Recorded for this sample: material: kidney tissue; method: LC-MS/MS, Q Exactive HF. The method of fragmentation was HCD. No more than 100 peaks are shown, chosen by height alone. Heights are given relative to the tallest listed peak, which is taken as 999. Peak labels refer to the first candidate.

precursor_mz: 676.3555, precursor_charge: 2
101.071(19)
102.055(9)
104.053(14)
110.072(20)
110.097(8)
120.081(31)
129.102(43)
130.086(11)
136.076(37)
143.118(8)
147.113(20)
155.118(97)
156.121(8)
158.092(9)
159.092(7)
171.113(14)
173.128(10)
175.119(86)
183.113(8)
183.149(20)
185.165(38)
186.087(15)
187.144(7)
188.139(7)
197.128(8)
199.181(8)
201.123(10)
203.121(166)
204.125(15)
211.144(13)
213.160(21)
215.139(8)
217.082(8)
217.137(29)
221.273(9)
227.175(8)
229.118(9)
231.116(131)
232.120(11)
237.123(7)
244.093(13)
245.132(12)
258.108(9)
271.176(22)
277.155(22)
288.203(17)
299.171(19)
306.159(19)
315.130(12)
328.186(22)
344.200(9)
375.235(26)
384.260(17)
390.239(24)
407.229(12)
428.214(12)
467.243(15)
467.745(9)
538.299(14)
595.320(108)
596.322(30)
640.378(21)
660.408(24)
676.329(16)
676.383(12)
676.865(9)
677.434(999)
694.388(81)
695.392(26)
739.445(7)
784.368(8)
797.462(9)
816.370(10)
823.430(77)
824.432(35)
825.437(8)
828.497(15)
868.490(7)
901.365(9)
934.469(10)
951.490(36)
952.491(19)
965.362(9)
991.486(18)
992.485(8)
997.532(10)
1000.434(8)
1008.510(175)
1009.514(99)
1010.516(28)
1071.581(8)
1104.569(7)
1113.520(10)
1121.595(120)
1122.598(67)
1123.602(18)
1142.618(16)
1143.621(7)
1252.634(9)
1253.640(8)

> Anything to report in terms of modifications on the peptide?
The answer is no.

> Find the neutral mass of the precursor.
1350.696 Da, i.e. (m/z − 1.00728) × 2.

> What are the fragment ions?
101.071 immonium Q
102.055 immonium E
104.053 immonium M
136.076 immonium Y
143.118 internal-LG-CO
158.092 y_1-NH3
171.113 internal-LG
173.128 internal-SI-CO
175.119 y_1
183.113 internal-SI-H2O
186.087 internal-GQ
201.123 internal-SI
203.121 a_2
204.125 a_2 isotope
217.137 internal-ML-CO
229.118 internal-EV
231.116 b_2
232.120 b_2 isotope
245.132 internal-ML
258.108 internal-QE
271.176 y_2-NH3
288.203 y_2
299.171 internal-LGQ
315.130 internal-GQE
344.200 b_3
375.235 y_3
428.214 internal-LGQE
467.243 y_8-H2O²⁺
467.745 y_8-H2O²⁺ isotope
538.299 y_4
595.320 y_5
596.322 y_5 isotope
694.388 y_6
695.392 y_6 isotope
823.430 y_7
824.432 y_7 isotope
825.437 y_7 2nd isotope
934.469 y_8-NH3
951.490 y_8
952.491 y_8 isotope
991.486 y_9-NH3
992.485 y_9-NH3 isotope
1008.510 y_9
1009.514 y_9 isotope
1010.516 y_9 2nd isotope
1104.569 y_10-NH3
1121.595 y_10
1122.598 y_10 isotope
1123.602 y_10 2nd isotope
1252.634 y_11
1253.640 y_11 isotope

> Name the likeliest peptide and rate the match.
VMLGQEVGYSIR
Estimated confidence: very strong

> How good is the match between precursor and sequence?
Calc. m/z 676.3556, error -0.1 ppm.

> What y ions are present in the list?
y1, y2, y3, y4, y5, y6, y7, y8, y9, y10 and y11.

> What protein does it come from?
ATP-dependent RNA helicase DHX15 (DHX15, O43143), residues 211 to 222.

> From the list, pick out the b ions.
b2 and b3.